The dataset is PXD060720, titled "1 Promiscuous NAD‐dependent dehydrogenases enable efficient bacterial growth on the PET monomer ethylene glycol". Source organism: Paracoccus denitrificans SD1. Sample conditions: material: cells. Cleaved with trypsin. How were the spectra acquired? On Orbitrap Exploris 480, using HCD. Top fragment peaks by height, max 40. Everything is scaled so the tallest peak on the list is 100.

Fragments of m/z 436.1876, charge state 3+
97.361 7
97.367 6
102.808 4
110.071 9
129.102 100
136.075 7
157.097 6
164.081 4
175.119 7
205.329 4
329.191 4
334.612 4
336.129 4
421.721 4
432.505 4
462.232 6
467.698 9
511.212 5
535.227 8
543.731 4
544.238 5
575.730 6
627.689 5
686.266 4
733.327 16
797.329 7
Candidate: GVESHGMM(+15.99)ASER [more likely than not]; else GVESHGM(+15.99)MASER [less likely]
Positional isomers that this scan does not fully resolve.
Protein: Phenylalanine--tRNA ligase beta subunit (pheT, A1B4B0); Location: 112-123
Peak identities, assuming the first: 129.102 -> a2, 733.327 -> y7-CH4SO, 467.698 -> y8++, 110.071 -> immonium H, 797.329 -> y7, 175.119 -> y1, 462.232 -> y4, 575.730 -> y10++, 157.097 -> b2, 511.212 -> y9++, 543.731 -> y10-CH4SO++